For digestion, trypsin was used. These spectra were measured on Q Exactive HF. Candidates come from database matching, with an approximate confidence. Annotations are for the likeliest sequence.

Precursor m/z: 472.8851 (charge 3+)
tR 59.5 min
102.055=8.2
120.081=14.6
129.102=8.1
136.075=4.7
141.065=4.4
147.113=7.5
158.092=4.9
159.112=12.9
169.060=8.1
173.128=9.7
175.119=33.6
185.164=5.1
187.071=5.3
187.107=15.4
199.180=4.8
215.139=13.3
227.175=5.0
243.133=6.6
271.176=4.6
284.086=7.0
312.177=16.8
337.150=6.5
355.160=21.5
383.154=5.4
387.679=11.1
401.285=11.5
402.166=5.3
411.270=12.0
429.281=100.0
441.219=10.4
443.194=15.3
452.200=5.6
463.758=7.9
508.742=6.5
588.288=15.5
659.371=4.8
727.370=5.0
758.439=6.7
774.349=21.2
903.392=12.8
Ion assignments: y1 +R at 175.119 | y2 +H at 312.177 | y3 +E at 441.219 | y4 +F at 588.288 | y6 +GE at 774.349 | y6++ at 387.679 | y7 +E at 903.392 | y7++ at 452.200 | y8++ +I at 508.742 | b2 +EG at 187.071 | y1-NH3 at 158.092 | y7-H2O++ at 443.194 | b2-H2O at 169.060 | b3-H2O at 284.086 | b4-H2O at 383.154 | a1 at 102.055 | internal IE-CO at 215.139 | internal IE at 243.133 | F immonium at 120.081
Best match: EGDVIEGEFEHR
ID confidence: 0.99
Mods: none; Formula: C60H89N17O23; Monoisotopic mass: 1415.6317 Da; Mass error: +1.2 ppm; Intensity explained: 46%; Bond coverage: 8 of 11; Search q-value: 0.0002; Neutral mass: 1415.633 Da; Residues whose order the peaks leave open: E1-G2, D3-V4, G7-E8